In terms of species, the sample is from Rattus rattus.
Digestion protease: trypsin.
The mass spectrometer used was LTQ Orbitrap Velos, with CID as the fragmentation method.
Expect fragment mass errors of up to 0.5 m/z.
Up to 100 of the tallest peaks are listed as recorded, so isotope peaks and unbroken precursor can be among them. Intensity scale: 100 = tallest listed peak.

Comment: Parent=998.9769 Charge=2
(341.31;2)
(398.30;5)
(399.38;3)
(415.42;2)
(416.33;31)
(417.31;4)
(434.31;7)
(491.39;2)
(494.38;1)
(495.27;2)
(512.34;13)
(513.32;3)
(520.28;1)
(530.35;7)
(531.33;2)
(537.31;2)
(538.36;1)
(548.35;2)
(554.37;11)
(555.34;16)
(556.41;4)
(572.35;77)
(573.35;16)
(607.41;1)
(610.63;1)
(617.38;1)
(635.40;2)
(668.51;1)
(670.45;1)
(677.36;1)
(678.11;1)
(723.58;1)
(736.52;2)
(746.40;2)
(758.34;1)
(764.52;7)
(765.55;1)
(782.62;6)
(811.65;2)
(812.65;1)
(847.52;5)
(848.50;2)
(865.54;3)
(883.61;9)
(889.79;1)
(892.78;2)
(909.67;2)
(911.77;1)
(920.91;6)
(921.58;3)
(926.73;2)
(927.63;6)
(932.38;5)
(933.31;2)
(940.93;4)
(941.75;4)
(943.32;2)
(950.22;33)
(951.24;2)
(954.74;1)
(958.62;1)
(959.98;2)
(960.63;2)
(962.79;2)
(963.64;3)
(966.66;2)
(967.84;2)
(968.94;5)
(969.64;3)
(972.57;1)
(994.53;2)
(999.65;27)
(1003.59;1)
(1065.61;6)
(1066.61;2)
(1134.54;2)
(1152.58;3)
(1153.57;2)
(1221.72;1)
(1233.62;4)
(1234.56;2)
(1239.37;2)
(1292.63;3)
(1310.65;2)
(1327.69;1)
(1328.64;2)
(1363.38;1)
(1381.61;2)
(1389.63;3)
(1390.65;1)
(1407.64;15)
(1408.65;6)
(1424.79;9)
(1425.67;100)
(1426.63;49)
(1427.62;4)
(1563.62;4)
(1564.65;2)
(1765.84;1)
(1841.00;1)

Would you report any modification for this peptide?
Yes, an iTRAQ 8-plex tag on the N-terminus.

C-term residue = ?
Arginine, i.e. R.

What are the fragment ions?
{"572.35": "y5", "932.38": "y9", "1233.62": "y12", "1563.62": "y16", "782.62": "y16 2+", "434.31": "b1", "635.40": "b4", "764.52": "b5", "865.54": "b6", "994.53": "b7", "1065.61": "b8", "1152.58": "b9", "1310.65": "b11", "1425.67": "b12", "883.61": "b15 2+", "554.37": "y5-H2O", "555.34": "y5-NH3", "530.35": "b3-H2O", "746.40": "b5-H2O", "847.52": "b6-H2O", "1134.54": "b9-H2O", "1292.63": "b11-H2O", "1407.64": "b12-H2O", "966.66": "a7", "531.33": "b3-H2O isotope", "556.41": "y5-NH3 isotope", "573.35": "y5 isotope", "765.55": "b5 isotope", "848.50": "b6-H2O isotope", "933.31": "y9 isotope", "1066.61": "b8 isotope", "1153.57": "b9 isotope", "1234.56": "y12 isotope", "1408.65": "b12-H2O isotope", "1426.63": "b12 isotope", "1564.65": "y16 isotope"}

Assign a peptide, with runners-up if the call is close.
#1 (itraq8)-EGGSETEASSADPSRGR - high, 99%

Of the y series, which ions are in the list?
y5, y9, y12 and y16.

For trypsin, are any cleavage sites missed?
missed=1; after R15.

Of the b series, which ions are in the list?
b1, b4, b5, b6, b7, b8, b9, b11, b12 and b15.